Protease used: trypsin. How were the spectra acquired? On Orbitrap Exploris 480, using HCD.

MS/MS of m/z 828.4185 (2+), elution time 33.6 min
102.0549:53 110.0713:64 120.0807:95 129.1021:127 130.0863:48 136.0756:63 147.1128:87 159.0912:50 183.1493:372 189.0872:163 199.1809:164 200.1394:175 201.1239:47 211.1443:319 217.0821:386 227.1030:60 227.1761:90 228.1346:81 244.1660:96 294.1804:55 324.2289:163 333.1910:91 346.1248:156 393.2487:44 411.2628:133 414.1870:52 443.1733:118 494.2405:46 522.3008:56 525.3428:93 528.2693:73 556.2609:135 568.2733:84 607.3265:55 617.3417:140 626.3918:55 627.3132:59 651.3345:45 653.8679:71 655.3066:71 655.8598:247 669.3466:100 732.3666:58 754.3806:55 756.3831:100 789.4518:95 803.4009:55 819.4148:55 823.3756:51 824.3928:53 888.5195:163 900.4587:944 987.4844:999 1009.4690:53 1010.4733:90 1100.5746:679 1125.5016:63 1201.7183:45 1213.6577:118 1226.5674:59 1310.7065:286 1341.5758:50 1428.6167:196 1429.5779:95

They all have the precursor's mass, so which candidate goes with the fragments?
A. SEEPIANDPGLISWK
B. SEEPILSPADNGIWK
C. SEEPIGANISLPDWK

The peptide is SEEPILSPADNGIWK (B). Series b and y, matched ions: 11 for A, 18 for B and 11 for C.

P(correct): 99%
What each peak is: [(987.4844, "y9"), (900.4587, "y8"), (1100.5746, "y10"), (217.0821, "b2"), (183.1493, "int PI-CO"), (211.1443, "int PI"), (1310.7065, "y12"), (655.8598, "y12^2+"), (199.1809, "int IL-CO"), (189.0872, "a2"), (324.2289, "int PIL"), (346.1248, "b3"), (617.3417, "y5"), (556.2609, "b5"), (411.2628, "int PILS"), (129.1021, "y1-H2O"), (1213.6577, "y11"), (443.1733, "b4"), (669.3466, "b6"), (756.3831, "b7"), (333.1910, "y2"), (227.1761, "int IL"), (147.1128, "y1"), (568.2733, "int PADNGI"), (528.2693, "a5"), (227.1030, "int EP"), (732.3666, "y6"), (803.4009, "y7"), (607.3265, "y11^2+"), (819.4148, "p-H2O^2+"), (102.0549, "imm E"), (159.0912, "imm W"), (130.0863, "y1-NH3"), (201.1239, "int LS"), (651.3345, "b6-H2O")]
Apparently also in the isolation window: NINNTLVVYTPALPK (2+, m/z 828.97): b2 228.1346, y2 244.1660, y5 525.3428, y7 789.4518, y8 888.5195, y11 1201.7183